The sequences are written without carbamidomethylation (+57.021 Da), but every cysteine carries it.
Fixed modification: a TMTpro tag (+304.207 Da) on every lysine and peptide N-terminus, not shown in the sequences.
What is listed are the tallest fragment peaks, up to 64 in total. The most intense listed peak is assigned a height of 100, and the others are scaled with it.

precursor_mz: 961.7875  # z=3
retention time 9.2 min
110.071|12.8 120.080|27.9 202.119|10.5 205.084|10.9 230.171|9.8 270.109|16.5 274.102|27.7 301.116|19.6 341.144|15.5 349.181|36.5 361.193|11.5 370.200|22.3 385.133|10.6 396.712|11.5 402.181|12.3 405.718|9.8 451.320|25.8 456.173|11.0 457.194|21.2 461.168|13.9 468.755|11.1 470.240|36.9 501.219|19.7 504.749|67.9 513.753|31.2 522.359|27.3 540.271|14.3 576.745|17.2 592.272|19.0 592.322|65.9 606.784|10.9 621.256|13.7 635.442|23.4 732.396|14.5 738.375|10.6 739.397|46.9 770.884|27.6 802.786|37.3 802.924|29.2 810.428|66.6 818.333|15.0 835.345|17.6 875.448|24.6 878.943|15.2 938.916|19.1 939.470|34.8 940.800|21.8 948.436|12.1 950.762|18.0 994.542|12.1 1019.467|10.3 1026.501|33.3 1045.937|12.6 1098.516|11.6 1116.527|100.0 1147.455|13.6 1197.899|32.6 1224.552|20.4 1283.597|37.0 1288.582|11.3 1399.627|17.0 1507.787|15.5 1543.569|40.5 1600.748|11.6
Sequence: GTEFAESADAALQGDPALQDAGDSSR [near certain]
Molecular formula: C113[13C]7H188N32[15N]2O48; Theoretical neutral mass: 2882.3491 Da; Intensity explained: 42%; Bonds covered: 13 of 25; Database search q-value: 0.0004; Measured neutral mass: 2882.341 Da; Residues the ladder does not order: G1-E3, A8-A10, A11-Q13, G14-D15, Q19-D20, A21-D23, S24-R26
Marked peaks:
y3 349.181
y6 592.272
y8 835.345
y9 948.436
y10 1019.467
y11 1116.527
y13 1288.582
y16 1600.748
b3 592.322
b4 739.397
b5 810.428
b6 939.470
b7 1026.501
b10 1283.597
y8-NH3 818.333
y11-H2O 1098.516
GDP internal 270.109
SAD internal 274.102
GDPA internal 341.144
imm(F) 120.080

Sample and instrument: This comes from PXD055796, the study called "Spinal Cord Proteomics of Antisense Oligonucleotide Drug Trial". The sample comes from Homo sapiens. Experimental condition: run type: fraction series; material: spinal cord tissue; extract: high-pH reversed-phase peptide fraction; fraction: 28. The digest was prepared with trypsin. Spectra from Orbitrap Astral, fragmentation method HCD.